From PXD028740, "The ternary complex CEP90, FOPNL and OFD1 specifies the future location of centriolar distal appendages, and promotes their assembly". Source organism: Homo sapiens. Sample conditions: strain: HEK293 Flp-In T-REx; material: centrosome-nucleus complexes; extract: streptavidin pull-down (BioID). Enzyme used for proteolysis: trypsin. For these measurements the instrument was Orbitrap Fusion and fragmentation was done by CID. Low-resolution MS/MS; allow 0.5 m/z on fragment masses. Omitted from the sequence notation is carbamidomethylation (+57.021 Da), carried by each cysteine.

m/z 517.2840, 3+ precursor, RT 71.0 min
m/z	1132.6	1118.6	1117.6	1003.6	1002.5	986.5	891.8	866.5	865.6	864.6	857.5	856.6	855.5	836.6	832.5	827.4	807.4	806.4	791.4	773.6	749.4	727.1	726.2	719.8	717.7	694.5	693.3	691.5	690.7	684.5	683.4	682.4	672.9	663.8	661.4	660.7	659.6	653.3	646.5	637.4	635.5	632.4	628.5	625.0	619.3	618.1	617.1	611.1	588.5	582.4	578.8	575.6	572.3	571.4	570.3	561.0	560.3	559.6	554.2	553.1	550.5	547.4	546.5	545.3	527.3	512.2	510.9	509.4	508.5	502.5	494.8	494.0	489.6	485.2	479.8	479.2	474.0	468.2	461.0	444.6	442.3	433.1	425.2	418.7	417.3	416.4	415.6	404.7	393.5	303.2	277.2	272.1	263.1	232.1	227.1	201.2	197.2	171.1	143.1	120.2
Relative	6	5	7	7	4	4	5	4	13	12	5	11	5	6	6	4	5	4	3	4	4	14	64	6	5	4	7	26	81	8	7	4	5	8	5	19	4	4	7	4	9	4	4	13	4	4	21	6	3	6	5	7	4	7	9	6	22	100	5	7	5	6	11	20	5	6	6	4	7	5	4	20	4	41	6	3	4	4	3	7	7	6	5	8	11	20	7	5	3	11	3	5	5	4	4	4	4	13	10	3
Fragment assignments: 425.2 is y4 | 635.5 is y6 +PL | 1117.6 is y10 | 559.6 is y10++ | 617.1 is y11++ +D | 690.7 is y12++ +F | 726.2 is y13++ +A | 171.1 is b2 +VA | 433.1 is b4 +FD | 660.7 is b12++ | 143.1 is a2 | 120.2 is imm F | 1118.6 is y10 isotope
Putative peptide: VAFDPEQKPLHGVL - 99%
Mods: none
Monoisotopic mass: 1548.8300 Da
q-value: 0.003
Observed mass: 1548.830 Da
Specificity: one end was not made by the enzyme
Order taken from the database: P5-K8, P9-L10, H11-G12, V13-L14